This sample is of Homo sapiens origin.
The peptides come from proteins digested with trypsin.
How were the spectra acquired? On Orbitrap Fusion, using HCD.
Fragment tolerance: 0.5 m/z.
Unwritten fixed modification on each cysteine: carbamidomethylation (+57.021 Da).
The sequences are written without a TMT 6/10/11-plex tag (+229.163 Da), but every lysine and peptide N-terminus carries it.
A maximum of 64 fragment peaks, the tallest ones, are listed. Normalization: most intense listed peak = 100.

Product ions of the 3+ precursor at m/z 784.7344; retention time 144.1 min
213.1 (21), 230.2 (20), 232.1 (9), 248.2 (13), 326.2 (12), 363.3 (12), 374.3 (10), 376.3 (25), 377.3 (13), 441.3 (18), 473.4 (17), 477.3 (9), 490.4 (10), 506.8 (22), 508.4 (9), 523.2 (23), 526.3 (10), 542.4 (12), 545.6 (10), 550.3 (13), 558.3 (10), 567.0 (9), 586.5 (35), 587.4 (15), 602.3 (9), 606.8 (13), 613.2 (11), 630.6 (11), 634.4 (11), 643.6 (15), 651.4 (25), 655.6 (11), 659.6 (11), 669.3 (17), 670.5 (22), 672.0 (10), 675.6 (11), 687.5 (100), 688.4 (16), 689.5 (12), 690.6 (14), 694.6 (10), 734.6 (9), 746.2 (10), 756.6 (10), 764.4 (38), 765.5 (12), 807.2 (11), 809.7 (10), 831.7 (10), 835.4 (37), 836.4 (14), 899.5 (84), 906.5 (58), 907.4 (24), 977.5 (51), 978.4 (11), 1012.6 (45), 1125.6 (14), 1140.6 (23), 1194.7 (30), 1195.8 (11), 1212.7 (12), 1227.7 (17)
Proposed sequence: DAGLTPDLLSYAAALQCMGR
Conf.: 99%
PTMs: only the fixed ones; Chemical formula: C98[13C]4H167N26[15N]O32S2; Theoretical neutral mass: 2351.1816 Da; Precursor error: -0.1 ppm; Matched intensity: 59%; Species: Homo sapiens; Measured neutral mass: 2351.181 Da; Order not shown by the fragments: D1-G3, P6-D7, G19-R20
Explained peaks: 232.1 y2 | 326.2 y5 2+ | 363.3 y3 | 473.4 b3 | 523.2 y4 | 586.5 b4 | 587.4 b4 isotope | 651.4 y5 | 687.5 b5 | 764.4 y6 | 765.5 y6 isotope | 835.4 y7 | 836.4 y7 isotope | 899.5 b7 | 906.5 y8 | 907.4 y8 isotope | 977.5 y9 | 978.4 y9 isotope | 1012.6 b8 | 1125.6 b9 | 1140.6 y10 | 1194.7 b10-H2O | 1195.8 b10-H2O isotope | 1212.7 b10 | 1227.7 y11